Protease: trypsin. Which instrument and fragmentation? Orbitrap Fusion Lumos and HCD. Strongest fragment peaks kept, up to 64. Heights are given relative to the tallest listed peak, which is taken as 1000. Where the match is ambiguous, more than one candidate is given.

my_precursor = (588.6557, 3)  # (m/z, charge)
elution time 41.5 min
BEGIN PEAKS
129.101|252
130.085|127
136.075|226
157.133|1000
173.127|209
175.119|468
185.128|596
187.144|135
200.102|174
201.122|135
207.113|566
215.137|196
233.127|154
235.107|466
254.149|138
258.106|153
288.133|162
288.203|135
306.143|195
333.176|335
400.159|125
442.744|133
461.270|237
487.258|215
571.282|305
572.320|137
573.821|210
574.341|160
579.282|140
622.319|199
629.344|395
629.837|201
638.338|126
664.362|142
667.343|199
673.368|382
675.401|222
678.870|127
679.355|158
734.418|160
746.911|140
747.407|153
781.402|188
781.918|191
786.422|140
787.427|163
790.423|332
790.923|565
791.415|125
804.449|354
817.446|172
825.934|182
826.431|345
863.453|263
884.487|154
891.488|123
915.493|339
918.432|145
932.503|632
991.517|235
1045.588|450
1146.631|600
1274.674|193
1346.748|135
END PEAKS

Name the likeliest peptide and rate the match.
LASFAQTLQETLKGEK (almost certain, 99%)

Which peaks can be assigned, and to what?
y1-H2O 129.101; y1-NH3 130.085; a2 157.133; b2 185.128; internal TL-CO 187.144; internal AQ 200.102; internal SF-CO 207.113; internal TL 215.137; internal SF 235.107; b3-H2O 254.149; internal QE 258.106; internal ASF-H2O 288.133; internal ASF 306.143; y3 333.176; y4 461.270; y10(2+) 573.821; y11-NH3(2+) 629.344; y12-H2O(2+) 664.362; y12(2+) 673.368; y6 675.401; y13(2+) 746.911; y13(2+) iso1 747.407; y14-H2O(2+) 781.402; y7-H2O 786.422; y7-NH3 787.427; y14(2+) 790.423; y14(2+) iso1 790.923; y7 804.449; y15(2+) 825.934; y15(2+) iso1 826.431; y8 932.503; y9 1045.588; y10 1146.631; y11 1274.674